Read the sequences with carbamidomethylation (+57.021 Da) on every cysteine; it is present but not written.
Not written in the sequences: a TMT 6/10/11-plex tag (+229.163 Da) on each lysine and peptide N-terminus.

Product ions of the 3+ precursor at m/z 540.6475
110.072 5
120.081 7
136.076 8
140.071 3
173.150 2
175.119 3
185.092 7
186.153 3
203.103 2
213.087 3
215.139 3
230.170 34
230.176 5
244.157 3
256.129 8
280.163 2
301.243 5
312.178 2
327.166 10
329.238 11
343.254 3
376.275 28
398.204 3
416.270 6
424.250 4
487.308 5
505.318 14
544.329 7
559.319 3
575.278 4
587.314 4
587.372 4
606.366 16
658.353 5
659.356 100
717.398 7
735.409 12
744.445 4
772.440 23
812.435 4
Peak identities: 230.170 cleaved tag; 244.157 y2-H2O++; 301.243 a1; 329.238 b1; 376.275 y1; 416.270 b2; 487.308 y2-H2O; 505.318 y2; 544.329 b3; 606.366 y3; 659.356 b4; 717.398 y4-H2O; 735.409 y4; 744.445 a5; 772.440 b5
Best candidate: VSQDLIETEK - 0.99
Bonds covered: 9 of 9
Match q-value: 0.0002
Observed mass: 1618.921 Da
Residues the ladder does not order: none

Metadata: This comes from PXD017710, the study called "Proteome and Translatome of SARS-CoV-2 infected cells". The sample was sourced from Homo sapiens. The sample: run type: fraction series; material: cells; fraction: 3. The peptides come from proteins digested with trypsin. Spectra were acquired by HCD fragmentation; the instrument was Q Exactive HF.